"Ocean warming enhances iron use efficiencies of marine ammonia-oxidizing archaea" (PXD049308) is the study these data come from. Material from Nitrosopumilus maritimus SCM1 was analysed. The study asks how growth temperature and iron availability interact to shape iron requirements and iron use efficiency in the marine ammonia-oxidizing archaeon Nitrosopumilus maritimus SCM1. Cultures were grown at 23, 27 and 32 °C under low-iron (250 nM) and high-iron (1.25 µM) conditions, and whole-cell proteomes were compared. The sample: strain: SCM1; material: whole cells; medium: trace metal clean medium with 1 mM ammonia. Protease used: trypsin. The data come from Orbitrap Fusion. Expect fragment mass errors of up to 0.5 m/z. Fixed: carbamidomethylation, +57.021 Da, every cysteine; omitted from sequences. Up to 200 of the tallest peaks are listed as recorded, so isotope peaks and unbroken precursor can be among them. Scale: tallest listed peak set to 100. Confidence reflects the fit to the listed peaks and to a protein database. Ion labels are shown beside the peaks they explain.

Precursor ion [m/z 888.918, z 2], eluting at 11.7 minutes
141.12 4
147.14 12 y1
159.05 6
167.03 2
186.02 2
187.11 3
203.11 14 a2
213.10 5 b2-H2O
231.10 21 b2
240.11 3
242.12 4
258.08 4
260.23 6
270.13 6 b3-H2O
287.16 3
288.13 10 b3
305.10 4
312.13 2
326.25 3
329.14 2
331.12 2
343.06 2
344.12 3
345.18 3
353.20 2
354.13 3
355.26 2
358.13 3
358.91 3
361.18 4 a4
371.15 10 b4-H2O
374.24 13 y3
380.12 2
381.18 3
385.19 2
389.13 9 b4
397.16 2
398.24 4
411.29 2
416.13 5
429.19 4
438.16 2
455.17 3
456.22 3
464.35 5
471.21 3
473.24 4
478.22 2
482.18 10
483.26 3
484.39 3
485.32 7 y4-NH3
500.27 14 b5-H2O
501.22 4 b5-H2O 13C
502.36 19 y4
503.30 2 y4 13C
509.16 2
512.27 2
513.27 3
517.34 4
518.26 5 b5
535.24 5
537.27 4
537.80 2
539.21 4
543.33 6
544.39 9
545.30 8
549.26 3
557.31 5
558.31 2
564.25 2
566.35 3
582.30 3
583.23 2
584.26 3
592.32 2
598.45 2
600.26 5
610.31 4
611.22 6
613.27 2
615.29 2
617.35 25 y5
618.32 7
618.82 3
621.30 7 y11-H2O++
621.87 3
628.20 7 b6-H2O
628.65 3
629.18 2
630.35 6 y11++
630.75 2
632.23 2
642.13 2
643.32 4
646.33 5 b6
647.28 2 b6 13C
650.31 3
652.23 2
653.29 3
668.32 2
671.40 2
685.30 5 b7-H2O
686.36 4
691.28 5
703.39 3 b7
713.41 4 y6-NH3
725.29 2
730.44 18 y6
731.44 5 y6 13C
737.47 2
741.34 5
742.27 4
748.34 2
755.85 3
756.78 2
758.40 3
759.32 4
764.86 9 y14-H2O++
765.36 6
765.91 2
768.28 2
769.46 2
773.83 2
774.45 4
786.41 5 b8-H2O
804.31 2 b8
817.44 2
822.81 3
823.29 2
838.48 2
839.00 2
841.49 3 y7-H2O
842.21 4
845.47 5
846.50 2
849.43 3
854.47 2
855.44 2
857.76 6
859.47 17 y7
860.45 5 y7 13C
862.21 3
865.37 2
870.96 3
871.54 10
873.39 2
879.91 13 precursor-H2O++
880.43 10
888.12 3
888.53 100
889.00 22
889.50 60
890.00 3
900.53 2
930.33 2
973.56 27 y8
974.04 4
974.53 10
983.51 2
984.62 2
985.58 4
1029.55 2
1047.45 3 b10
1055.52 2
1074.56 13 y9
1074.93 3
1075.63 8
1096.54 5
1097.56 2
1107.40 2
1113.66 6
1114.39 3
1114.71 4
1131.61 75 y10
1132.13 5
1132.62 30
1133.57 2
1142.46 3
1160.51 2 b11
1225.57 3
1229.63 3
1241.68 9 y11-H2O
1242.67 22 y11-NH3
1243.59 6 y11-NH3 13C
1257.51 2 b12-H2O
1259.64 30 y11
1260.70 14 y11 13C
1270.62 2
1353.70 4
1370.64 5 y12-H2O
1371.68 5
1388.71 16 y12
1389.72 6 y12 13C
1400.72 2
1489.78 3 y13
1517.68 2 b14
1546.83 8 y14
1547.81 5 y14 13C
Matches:
#1 TEGTEQGTNELDQNIK [99%]
Modified residues: none
Calculated mass: 1775.8174 Da
Share of listed intensity explained: 44%
Protein: DNA polymerase (Nmar_0948, A9A2D3)
Location: 246-261
Taxon: Nitrosopumilus maritimus
Neutral mass: 1775.821 Da
Order not shown by the fragments: T1-E2